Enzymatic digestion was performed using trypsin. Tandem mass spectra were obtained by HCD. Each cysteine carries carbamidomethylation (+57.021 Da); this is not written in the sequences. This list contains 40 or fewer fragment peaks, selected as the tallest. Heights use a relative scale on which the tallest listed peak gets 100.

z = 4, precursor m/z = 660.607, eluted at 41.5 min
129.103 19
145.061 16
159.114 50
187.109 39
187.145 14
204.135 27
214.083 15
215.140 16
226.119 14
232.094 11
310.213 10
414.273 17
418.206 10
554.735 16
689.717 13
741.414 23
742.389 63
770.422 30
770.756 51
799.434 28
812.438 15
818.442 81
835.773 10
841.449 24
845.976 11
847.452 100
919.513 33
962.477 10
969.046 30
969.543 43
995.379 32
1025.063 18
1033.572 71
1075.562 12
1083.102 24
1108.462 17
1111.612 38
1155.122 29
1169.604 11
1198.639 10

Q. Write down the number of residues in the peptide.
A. 24 residues long.

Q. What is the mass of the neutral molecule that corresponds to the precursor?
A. Neutral mass: 2638.399 Da; formula: (m/z − 1.00728) × 4.

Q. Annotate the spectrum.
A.
* 129.103 = y1-H2O
* 145.061 = int SG
* 159.114 = y3++
* 187.109 = b2
* 204.135 = y2
* 214.083 = int SGS-H2O
* 226.119 = b3-H2O
* 232.094 = int SGS
* 414.273 = y4
* 741.414 = y19+++
* 770.422 = y20+++
* 770.756 = y20+++ isotope
* 799.434 = y21+++
* 818.442 = y22+++
* 845.976 = y14++
* 847.452 = y23+++
* 919.513 = y15++
* 969.046 = y16++
* 969.543 = y16++ isotope
* 1025.063 = y17-NH3++
* 1033.572 = y17++
* 1083.102 = y18++
* 1111.612 = y19++
* 1155.122 = y20++
* 1198.639 = y21++

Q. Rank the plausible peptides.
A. VSGSSGVEVFMVYNRTRVKEPIGK (0.99)